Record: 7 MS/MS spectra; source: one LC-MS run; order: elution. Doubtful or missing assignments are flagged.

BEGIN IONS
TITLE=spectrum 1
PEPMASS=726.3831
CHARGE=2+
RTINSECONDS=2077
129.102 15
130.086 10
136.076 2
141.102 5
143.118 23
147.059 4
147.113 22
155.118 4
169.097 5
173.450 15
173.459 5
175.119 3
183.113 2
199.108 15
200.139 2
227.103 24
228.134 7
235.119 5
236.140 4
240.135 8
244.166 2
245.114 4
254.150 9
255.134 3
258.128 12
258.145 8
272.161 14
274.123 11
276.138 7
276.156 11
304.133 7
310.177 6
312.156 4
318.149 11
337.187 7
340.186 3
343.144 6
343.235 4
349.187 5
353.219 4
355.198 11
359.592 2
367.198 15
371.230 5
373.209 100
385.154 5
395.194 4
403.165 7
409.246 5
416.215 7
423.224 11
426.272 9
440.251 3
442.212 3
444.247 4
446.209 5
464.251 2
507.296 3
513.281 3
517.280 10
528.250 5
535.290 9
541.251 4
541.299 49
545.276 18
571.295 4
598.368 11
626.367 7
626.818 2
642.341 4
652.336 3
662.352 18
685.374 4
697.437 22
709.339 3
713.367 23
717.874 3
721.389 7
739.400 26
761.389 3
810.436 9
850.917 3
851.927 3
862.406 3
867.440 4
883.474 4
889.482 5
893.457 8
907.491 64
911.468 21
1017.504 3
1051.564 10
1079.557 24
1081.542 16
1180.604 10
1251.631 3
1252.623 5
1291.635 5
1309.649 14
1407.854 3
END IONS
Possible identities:
#1 KEVM[+57.0215]PAPTPAPEK: favoured
Interpreted peaks: 373.209 -> y3+, 907.491 -> y9+, 541.299 -> y5+, 739.400 -> y7+, 227.103 -> int PE, 1079.557 -> b10+, 713.367 -> b6+, 147.113 -> y1+, 911.468 -> b8+, 545.276 -> b4+, 367.198 -> int PAPT, 129.102 -> y1-H2O+, 199.108 -> int PT, 276.156 -> y2+, 355.198 -> y3-H2O+, 130.086 -> y1-NH3+, 517.280 -> a4+, 1051.564 -> a10+, 535.290 -> int PAPTPA, 810.436 -> y8+, 258.145 -> b2+, 893.457 -> b8-H2O+, 240.135 -> b2-H2O+, 721.389 -> y7-H2O+, 169.097 -> int PA, 528.250 -> b4-NH3+, 889.482 -> y9-H2O+, 141.102 -> int PA-CO, 395.194 -> int PAPE, 883.474 -> a8+, 444.247 -> y4+, 685.374 -> a6+, 642.341 -> y6+, 717.874 -> precursor-NH3++, 340.186 -> b3-NH3+, 464.251 -> int PAPTP

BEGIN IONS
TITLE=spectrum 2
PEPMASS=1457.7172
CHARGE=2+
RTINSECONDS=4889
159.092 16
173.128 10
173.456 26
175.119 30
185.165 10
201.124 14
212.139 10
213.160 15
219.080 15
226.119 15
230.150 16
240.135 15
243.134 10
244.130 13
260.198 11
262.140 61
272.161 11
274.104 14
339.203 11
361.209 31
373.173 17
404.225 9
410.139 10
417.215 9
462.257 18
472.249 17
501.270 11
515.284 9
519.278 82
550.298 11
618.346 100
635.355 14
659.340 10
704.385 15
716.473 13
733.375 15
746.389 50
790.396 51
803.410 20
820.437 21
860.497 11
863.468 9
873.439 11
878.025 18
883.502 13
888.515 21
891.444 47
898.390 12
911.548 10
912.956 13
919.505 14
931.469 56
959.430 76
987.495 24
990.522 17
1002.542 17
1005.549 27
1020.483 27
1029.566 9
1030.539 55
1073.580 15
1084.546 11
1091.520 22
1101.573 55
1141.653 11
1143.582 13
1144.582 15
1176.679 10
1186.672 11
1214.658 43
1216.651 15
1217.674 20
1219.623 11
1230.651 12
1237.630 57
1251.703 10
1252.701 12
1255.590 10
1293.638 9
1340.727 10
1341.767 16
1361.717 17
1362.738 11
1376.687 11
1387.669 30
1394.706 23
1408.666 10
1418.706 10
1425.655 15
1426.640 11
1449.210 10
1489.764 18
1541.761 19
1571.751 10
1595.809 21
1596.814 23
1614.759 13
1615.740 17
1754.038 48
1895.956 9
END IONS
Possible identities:
#1 SMIGSK[+14.0157]QGQVALFQGNYAETGDVGTVDK: favoured
Interpreted peaks: 618.346 -> y6+, 519.278 -> y5+, 262.140 -> y2+, 931.469 -> b9+, 1030.539 -> b10+, 1101.573 -> b11+, 790.396 -> y8+, 746.389 -> b7+, 891.444 -> y9+, 1214.658 -> b12+, 361.209 -> y3+, 1020.483 -> y10+, 1091.520 -> y11+, 803.410 -> b8+, 462.257 -> y4+, 1002.542 -> a10+, 373.173 -> int TGDV, 1361.717 -> b13+, 230.150 -> int SK[+14.0157], 1425.655 -> y14+, 1073.580 -> a11+, 219.080 -> b2+, 733.375 -> y7+, 201.124 -> int TV, 274.104 -> int TGD, 244.130 -> y2-H2O+, 873.439 -> y9-H2O+, 501.270 -> y5-H2O+, 1084.546 -> b11-NH3+, 1449.210 -> precursor-NH3++, 212.139 -> int SK[+14.0157]-H2O, 173.128 -> int TV-CO

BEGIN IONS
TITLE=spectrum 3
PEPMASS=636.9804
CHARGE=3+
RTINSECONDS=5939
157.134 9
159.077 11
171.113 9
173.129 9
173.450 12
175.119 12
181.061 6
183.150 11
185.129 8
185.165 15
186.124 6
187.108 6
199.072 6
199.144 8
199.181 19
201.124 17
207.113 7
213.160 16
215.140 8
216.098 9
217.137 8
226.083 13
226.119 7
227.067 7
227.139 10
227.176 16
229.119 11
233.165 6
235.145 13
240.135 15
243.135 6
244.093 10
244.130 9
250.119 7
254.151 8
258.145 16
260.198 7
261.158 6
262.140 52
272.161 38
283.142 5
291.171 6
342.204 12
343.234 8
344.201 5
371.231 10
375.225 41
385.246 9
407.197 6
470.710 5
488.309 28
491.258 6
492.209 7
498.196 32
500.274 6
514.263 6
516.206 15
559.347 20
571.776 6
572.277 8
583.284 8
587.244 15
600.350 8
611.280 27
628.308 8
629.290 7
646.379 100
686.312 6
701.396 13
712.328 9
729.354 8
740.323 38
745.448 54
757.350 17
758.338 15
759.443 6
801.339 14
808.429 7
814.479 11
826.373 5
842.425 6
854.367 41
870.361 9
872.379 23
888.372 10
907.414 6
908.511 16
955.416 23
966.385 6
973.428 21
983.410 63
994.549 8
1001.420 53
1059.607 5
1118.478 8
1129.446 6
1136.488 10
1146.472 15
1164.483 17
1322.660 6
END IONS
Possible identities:
#1 EN[+0.9840]DRIENEYVSALLDK: probable
Interpreted peaks: 646.379 -> y6+, 983.410 -> b8-H2O+, 745.448 -> y7+, 1001.420 -> b8+, 262.140 -> y2+, 854.367 -> b7-H2O+, 375.225 -> y3+, 740.323 -> b6-H2O+, 272.161 -> int SAL, 498.196 -> b4-H2O+, 488.309 -> y4+, 611.280 -> b5-H2O+, 872.379 -> b7+, 973.428 -> a8+, 559.347 -> y5+, 199.181 -> int LL-CO, 1164.483 -> b9+, 201.124 -> int LD-CO, 908.511 -> y8+, 227.176 -> int LL, 258.145 -> int VSA, 1146.472 -> b9-H2O+, 516.206 -> b4+, 758.338 -> b6+, 240.135 -> int VSA-H2O, 226.083 -> int EN-H2O, 342.204 -> int LLD, 229.119 -> int LD, 159.077 -> int SA, 244.093 -> int EN, 371.231 -> int VSAL, 1136.488 -> a9+, 385.246 -> int SALL, 244.130 -> y2-H2O+, 157.134 -> int AL-CO, 216.098 -> int EN-CO, 185.129 -> int AL, 254.151 -> int SAL-H2O, 215.140 -> int IE-CO, 492.209 -> b8-H2O++, 629.290 -> b5+, 227.067 -> b2-H2O+, 243.135 -> int IE, 514.263 -> int DRIE, 187.108 -> int VS

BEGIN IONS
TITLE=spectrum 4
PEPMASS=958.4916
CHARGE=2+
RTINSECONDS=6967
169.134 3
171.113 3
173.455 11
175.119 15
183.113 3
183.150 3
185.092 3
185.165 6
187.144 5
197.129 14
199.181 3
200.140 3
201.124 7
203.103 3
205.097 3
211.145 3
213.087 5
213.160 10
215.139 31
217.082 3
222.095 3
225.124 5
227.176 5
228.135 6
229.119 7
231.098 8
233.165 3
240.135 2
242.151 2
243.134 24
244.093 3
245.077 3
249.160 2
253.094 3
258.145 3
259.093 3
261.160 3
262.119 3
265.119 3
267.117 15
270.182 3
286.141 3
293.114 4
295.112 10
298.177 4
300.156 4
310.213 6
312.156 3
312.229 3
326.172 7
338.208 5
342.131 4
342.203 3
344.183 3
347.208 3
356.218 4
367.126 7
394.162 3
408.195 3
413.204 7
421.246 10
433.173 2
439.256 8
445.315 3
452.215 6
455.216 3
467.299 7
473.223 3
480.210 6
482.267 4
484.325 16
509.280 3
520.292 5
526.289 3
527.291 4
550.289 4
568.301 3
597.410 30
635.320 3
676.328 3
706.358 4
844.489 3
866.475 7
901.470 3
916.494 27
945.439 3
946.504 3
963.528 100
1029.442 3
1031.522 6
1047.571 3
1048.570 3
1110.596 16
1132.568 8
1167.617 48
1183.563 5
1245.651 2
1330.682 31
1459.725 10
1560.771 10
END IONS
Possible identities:
#1 ELLTEYGFPGD[-18.0106]DIPVIR: uncertain
#2 ELLTEYGFPGDD[-18.0106]IPVIR: uncertain
Interpreted peaks under the best match: 963.528 -> y9+, 1167.617 -> y11+, 1330.682 -> y12+, 215.139 -> a2+, 597.410 -> y5+, 243.134 -> b2+, 484.325 -> y4+, 1110.596 -> y10+, 175.119 -> y1+, 197.129 -> int PV, 1459.725 -> y13+, 213.160 -> int VI, 1560.771 -> y14+, 231.098 -> int TE, 439.256 -> b4-H2O+, 866.475 -> y8+, 229.119 -> int DI, 201.124 -> int DI-CO, 367.126 -> int PGD[-18.0106]D, 467.299 -> y4-NH3+, 326.172 -> int DIP, 185.165 -> int VI-CO, 480.210 -> int PGD[-18.0106]DI, 310.213 -> int IPV, 213.087 -> int TE-H2O, 225.124 -> b2-H2O+, 227.176 -> int LL, 338.208 -> b3-H2O+, 356.218 -> b3+, 482.267 -> y9++, 293.114 -> int EY, 946.504 -> y9-NH3+, 199.181 -> int LL-CO, 203.103 -> int TE-CO, 344.183 -> int LTE, 169.134 -> int PV-CO, 183.150 -> int IP-CO, 394.162 -> int TEY, 265.119 -> int EY-CO, 568.301 -> b5-H2O+, 211.145 -> int IP, 205.097 -> int GF

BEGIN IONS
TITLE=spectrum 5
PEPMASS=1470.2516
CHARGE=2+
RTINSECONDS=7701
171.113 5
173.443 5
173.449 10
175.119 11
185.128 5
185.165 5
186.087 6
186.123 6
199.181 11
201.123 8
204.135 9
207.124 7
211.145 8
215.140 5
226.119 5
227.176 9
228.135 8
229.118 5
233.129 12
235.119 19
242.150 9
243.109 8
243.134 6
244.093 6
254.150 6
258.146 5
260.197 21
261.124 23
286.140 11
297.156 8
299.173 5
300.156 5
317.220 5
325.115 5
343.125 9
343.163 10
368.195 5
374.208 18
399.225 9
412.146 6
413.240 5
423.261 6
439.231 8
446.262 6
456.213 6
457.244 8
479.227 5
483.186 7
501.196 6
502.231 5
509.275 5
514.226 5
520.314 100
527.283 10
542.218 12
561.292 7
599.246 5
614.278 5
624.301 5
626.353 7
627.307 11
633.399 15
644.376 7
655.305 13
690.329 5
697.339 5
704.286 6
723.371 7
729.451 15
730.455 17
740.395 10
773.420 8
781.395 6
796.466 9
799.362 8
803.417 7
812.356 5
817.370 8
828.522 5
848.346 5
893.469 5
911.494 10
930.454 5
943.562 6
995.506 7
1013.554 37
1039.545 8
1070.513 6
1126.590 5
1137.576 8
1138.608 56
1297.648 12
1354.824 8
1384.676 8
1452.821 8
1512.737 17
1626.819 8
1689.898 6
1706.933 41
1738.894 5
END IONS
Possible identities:
#1 IISN[+0.9840]GTSAGGALSALLGASGNSQDYLPYLK: probable
Interpreted peaks: 520.314 -> y4+, 260.197 -> y2+, 374.208 -> int YLP, 1512.737 -> y14+, 633.399 -> y5+, 1297.648 -> y11+, 199.181 -> a2+, 911.494 -> y7+, 796.466 -> y6+, 242.150 -> int GAL, 227.176 -> b2+, 1384.676 -> y12+, 1039.545 -> y8+, 423.261 -> y3+, 186.087 -> int AGG, 299.173 -> int GGAL, 930.454 -> b11+, 1738.894 -> y16+, 1126.590 -> y9+

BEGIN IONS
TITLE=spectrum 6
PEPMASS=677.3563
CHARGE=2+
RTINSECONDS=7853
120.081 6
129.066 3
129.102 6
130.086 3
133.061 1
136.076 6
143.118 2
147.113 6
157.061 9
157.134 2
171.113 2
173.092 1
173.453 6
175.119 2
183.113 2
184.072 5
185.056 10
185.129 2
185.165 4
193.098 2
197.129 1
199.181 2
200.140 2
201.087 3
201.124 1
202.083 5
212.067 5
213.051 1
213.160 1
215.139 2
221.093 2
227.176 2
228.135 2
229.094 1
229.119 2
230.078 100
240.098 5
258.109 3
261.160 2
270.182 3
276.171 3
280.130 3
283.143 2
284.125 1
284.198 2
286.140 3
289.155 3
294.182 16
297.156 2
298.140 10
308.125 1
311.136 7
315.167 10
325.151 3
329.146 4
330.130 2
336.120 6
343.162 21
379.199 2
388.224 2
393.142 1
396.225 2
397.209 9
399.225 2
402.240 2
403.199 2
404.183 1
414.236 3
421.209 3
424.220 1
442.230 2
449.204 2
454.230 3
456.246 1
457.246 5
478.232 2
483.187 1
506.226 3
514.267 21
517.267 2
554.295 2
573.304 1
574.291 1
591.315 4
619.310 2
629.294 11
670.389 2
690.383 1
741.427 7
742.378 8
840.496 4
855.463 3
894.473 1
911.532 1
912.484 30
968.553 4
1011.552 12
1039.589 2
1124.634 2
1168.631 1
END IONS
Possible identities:
#1 NN[+0.9840]LVGLLDGYFK: uncertain
#2 N[+0.9840]NLVGLLDGYFK: uncertain
Interpreted peaks under the best match: 230.078 -> b2+, 912.484 -> y8+, 514.267 -> y4+, 343.162 -> b3+, 294.182 -> y2+, 1011.552 -> y9+, 629.294 -> y5+, 315.167 -> a3+, 742.378 -> y6+, 136.076 -> imm Y, 129.102 -> y1-H2O+, 147.113 -> y1+, 336.120 -> int DGY, 120.081 -> imm F, 457.246 -> y3+, 202.083 -> a2+, 212.067 -> b2-H2O+, 185.165 -> int LV-CO, 270.182 -> int LVG, 286.140 -> int LDG, 414.236 -> a4+, 130.086 -> y1-NH3+, 325.151 -> b3-H2O+, 855.463 -> y7+, 276.171 -> y2-H2O+, 399.225 -> int GLLD, 171.113 -> int GL, 199.181 -> int LL-CO, 1124.634 -> y10+, 221.093 -> int GY, 442.230 -> b4+, 229.119 -> int N[+0.9840]L, 449.204 -> int LDGY, 143.118 -> int GL-CO, 227.176 -> int LL, 193.098 -> int GY-CO, 284.198 -> int GLL, 213.160 -> int LV, 483.187 -> int DGYF, 424.220 -> b4-H2O+, 213.051 -> b2-NH3+, 894.473 -> y8-H2O+, 201.124 -> int N[+0.9840]L-CO

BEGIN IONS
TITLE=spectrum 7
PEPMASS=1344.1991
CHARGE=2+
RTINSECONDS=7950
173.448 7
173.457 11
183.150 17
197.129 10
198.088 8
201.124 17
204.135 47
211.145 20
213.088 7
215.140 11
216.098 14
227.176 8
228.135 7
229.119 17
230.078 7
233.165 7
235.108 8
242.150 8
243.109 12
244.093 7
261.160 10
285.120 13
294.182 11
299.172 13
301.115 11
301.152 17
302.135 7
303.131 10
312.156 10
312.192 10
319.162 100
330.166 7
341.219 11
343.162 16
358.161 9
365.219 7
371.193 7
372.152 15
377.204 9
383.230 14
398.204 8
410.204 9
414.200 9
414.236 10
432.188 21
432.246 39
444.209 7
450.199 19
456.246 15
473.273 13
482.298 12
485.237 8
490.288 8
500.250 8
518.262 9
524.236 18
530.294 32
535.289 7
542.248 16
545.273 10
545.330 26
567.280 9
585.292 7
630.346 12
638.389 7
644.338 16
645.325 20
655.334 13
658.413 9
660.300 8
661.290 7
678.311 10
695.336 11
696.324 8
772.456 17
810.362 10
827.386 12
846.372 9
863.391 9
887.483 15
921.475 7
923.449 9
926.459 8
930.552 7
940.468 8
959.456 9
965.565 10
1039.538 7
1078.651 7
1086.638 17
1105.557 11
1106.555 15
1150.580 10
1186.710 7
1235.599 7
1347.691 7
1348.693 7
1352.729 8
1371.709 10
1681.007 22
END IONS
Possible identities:
#1 FSNTLDQGIQLVNQEIDNLLIN[+0.9840]GK: secure
Interpreted peaks: 319.162 -> y3+, 204.135 -> y2+, 432.246 -> y4+, 545.330 -> y5+, 432.188 -> b4-H2O+, 450.199 -> b4+, 772.456 -> y7+, 301.152 -> y3-H2O+, 343.162 -> int IDN, 887.483 -> y8+, 456.246 -> int IDNL, 372.152 -> int NQE, 299.172 -> int QGI, 285.120 -> int SNT-H2O, 301.115 -> int DQG, 341.219 -> int QLV, 303.131 -> int SNT, 1371.709 -> y12+, 414.236 -> y4-H2O+, 678.311 -> b6+, 312.156 -> int TLD-H2O, 545.273 -> b5-H2O+, 846.372 -> b8-NH3+, 414.200 -> int LDQG, 863.391 -> b8+, 658.413 -> y6+, 959.456 -> b9-NH3+, 358.161 -> int EID, 485.237 -> int NQEI, 235.108 -> b2+, 660.300 -> b6-H2O+, 371.193 -> int QEI, 302.135 -> y3-NH3+, 661.290 -> b6-NH3+, 444.209 -> int NTLD, 330.166 -> int TLD

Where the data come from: Organism of origin: Fusobacterium nucleatum subsp. nucleatum ATCC 23726. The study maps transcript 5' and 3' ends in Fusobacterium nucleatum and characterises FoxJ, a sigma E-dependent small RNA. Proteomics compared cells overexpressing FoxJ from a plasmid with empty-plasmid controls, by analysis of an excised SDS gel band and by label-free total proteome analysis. For digestion, trypsin was used. The instrument in this experiment was Orbitrap Fusion; ions were fragmented by HCD.